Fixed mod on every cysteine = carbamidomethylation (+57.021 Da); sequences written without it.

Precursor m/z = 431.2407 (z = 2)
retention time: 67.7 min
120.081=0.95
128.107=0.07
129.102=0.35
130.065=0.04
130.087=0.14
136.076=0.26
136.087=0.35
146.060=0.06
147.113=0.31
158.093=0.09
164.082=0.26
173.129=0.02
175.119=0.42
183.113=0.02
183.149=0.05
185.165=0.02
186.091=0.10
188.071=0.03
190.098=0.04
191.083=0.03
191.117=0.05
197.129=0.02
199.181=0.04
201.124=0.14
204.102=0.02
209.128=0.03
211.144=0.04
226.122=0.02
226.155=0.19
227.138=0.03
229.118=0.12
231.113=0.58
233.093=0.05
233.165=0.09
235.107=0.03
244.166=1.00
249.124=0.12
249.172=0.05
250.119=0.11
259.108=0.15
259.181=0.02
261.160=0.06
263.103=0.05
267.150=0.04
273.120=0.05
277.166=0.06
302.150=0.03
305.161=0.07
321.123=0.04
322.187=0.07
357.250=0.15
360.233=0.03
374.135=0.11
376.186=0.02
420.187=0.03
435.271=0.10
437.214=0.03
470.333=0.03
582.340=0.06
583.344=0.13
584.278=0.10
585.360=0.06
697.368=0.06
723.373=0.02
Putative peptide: EFDLLPK
P(correct): 0.99
Other possibilities: nothing close
Molecular formula: C41H64N8O12
Error: +2.9 ppm
Matched intensity: 46%
Bond coverage: 5 of 6
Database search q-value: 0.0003
Organism: Treponema denticola
Measured neutral mass: 860.467 Da
Residues whose order the peaks leave open: E1-F2
Peak assignments:
120.081  imm F
129.102  y1-H2O
130.087  y1-NH3
147.113  y1
226.155  y2-H2O
227.138  y2-NH3
244.166  y2
249.124  a2
259.108  b2-H2O
357.250  y3
374.135  b3-H2O
376.186  internal-FDL
470.333  y4
585.360  y5

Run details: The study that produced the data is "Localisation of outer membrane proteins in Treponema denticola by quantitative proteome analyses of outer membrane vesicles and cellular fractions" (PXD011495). Sample: Treponema denticola ATCC 35405. Sample details: strain: ATCC 35405. Protease used: trypsin. The instrument was Q Exactive, and the fragmentation method was HCD.